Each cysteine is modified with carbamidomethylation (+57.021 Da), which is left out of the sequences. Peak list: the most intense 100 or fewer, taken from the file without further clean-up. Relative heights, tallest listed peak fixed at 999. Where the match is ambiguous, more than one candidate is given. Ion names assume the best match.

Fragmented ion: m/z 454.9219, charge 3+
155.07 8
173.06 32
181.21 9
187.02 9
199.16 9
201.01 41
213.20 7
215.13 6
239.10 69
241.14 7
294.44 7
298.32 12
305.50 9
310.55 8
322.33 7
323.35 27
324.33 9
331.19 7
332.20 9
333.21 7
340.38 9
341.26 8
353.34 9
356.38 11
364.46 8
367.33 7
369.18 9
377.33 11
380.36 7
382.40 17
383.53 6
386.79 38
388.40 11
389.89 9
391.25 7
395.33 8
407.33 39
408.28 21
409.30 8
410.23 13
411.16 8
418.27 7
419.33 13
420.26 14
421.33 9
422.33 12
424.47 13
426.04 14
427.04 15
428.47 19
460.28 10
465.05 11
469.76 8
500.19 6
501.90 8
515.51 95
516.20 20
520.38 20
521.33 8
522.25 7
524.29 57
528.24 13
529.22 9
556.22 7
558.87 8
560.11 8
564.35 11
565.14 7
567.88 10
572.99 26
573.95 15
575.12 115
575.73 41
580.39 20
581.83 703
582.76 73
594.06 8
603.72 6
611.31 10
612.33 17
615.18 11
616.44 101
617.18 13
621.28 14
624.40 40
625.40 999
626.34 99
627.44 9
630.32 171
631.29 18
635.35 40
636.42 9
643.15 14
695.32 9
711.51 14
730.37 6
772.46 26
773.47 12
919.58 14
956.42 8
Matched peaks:
a(2): 173.06
b(2): 201.01
y(6)^2+: 386.79
y(3): 407.33
y(8)-H2O^2+: 515.51
y(4): 520.38
y(4) isotope: 521.33
y(8)^2+: 524.29
y(9)-H2O^2+: 572.99
y(9)^2+: 581.83
y(10)-H2O^2+: 616.44
y(10)^2+: 625.40
y(5): 635.35
y(5) isotope: 636.42
y(6): 772.46
y(6) isotope: 773.47
Rank 1: LSDQFHDILIR[Label:13C(6)]
Estimated confidence: 99%
Alternative assignments: none in contention
Modifications: a heavy SILAC label on R11
Formula: C55[13C]6H97N17O18
Calculated mass: 1361.7399 Da
Mass error: +2.9 ppm
Matched intensity: 61%
Protein: Programmed cell death protein 6 (PDCD6, O75340)
Protein positions: 126-136
Protein's organism: Homo sapiens

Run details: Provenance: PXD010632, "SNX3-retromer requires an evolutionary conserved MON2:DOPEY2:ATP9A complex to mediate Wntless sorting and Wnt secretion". Sample organism: Homo sapiens. SILAC-labelled (light/medium/heavy) RPE-1 cells lysed in NP40 buffer; GFP nanotrap immunoisolation; pooled beads eluted in LDS buffer; SDS-PAGE separation; LC-MS/MS on LTQ Orbitrap Velos. Sample details: strain: RPE-1; material: cell lysate; extract: GFP nanotrap immunoprecipitation; silac channels: GFP (light), GFP-SNX3 (medium), GFP-SNX12 (heavy). Protease for the digest: trypsin. The peptide ions were fragmented by CID; the mass spectrometer was LTQ Orbitrap Velos. Expect fragment mass errors of up to 0.5 m/z.